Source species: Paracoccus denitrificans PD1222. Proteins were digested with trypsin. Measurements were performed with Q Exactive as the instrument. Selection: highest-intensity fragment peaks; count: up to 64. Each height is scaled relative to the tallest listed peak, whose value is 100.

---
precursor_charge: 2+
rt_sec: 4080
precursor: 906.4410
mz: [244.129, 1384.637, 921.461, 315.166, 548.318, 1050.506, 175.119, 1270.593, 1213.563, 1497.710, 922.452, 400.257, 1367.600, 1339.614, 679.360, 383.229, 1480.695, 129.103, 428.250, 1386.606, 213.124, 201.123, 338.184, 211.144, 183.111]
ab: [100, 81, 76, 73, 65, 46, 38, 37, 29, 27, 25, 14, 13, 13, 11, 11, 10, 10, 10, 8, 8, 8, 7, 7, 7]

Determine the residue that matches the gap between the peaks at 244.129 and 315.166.
The match is alanine (A): gap 71.037, residue mass 71.037.

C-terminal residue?
Residue: arginine (R).

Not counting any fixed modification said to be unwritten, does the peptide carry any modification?
Negative.

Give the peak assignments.
175.119 y1 +R | 338.184 y2 +Y | 548.318 y4 +PL | 679.360 y5 +M | 921.461 y8 +GGQ | 1050.506 y9 +E | 1213.563 y10 +Y | 1270.593 y11 +G | 1384.637 y12 +N | 1497.710 y13 +L | 244.129 b3 +SGV | 315.166 b4 +A | 428.250 b5 +L | 1367.600 y12-NH3 | 1480.695 y13-NH3 | 400.257 a5 | 211.144 int. PL

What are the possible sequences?
SGVALNGYEGGQMPLYR
Est. probability: 99%

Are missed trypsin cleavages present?
No missed sites.

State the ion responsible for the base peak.
What appears at m/z 244.129 is b3, namely the first 3 residues (SGV), charge 1+.